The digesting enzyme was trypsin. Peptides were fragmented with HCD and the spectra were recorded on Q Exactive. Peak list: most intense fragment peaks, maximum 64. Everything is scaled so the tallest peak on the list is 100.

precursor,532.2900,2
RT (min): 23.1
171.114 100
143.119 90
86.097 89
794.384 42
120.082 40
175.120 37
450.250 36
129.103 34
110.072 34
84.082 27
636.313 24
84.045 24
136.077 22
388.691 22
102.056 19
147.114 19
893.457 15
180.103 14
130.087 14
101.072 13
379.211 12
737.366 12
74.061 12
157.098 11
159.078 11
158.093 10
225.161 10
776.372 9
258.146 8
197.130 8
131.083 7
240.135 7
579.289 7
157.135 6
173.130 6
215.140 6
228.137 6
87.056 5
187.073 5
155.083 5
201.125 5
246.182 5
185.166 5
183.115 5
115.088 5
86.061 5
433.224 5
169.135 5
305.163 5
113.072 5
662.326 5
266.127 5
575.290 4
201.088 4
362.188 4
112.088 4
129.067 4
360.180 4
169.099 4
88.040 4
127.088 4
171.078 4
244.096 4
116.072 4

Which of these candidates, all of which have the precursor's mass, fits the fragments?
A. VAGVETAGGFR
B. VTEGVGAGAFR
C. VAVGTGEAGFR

Select C (VAVGTGEAGFR). Per candidate, the matched b and y ions number 6 for A, 3 for B and 9 for C.

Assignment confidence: 99%
Fragment matches:
ion	m/z
y1	175.120
y3	379.211
y4	450.250
y5	579.289
y6	636.313
y7	737.366
y8	794.384
y9	893.457
b2	171.114
y1-NH3	158.093
y2-NH3	305.163
y3-NH3	362.188
y4-NH3	433.224
y7-H2O^2	360.180
y8-H2O	776.372
y8-H2O^2	388.691
a2	143.119
internal AG-CO	101.072
internal AG	129.067
internal VG-CO	129.103
internal GT-CO	131.083
internal VG	157.098
internal GT	159.078
internal GE	187.073
internal EA	201.088
internal AVG	228.137
internal VGT-H2O	240.135
internal VGT	258.146
imm(T)	74.061
imm(E-H2O)	84.045
imm(E)	102.056
imm(R-NH3)	112.088
imm(F)	120.082